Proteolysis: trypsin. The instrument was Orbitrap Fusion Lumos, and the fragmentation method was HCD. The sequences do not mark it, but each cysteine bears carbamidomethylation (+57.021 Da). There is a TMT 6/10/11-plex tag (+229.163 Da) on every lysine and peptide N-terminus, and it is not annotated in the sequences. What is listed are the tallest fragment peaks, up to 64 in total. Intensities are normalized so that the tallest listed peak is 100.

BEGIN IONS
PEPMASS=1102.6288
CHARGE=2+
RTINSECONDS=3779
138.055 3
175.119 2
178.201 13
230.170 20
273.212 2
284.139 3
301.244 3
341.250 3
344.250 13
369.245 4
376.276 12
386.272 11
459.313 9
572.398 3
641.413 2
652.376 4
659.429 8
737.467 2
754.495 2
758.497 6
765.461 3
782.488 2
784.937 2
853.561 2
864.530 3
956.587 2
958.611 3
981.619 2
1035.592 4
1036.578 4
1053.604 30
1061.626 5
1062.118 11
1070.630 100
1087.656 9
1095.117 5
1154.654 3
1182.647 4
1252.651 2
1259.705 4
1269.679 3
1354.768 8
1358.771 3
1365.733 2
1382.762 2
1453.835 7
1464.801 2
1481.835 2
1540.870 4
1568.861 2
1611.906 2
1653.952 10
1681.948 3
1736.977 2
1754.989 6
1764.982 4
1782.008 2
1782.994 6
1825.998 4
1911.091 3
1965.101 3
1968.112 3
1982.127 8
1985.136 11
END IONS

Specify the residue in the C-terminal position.
K (lysine).

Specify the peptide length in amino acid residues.
The peptide has 15 residues.

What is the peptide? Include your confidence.
RPWIVGDESIVSLM(ox)K
Match confidence: 99%

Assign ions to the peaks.
230.170: intact tag
376.276: y1+
386.272: b1+
459.313: y2-CH4SO+
572.398: y3-CH4SO+
641.413: a3+
652.376: b3-NH3+
659.429: y4-CH4SO+
754.495: a4+
758.497: y5-CH4SO+
765.461: b4-NH3+
782.488: b4+
784.937: b12++
864.530: b5-NH3+
958.611: y7-CH4SO+
1035.592: b7-H2O+
1036.578: b7-NH3+
1053.604: b7+
1070.630: parent-CH4SO++
1087.656: y8-CH4SO+
1154.654: a8+
1182.647: b8+
1252.651: b9-NH3+
1259.705: y10-CH4SO+
1269.679: b9+
1354.768: a10+
1358.771: y11-CH4SO+
1365.733: b10-NH3+
1382.762: b10+
1453.835: a11+
1464.801: b11-NH3+
1481.835: b11+
1540.870: a12+
1568.861: b12+
1653.952: a13+
1681.948: b13+
1754.989: y14-CH4SO+
1764.982: b14-CH4SO+

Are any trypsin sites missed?
It has none.

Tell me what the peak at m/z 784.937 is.
m/z 784.937: b12++, the first 12 residues (RPWIVGDESIVS), charge 2+.

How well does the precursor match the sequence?
-0.5 ppm, based on a calculated m/z of 1102.6293.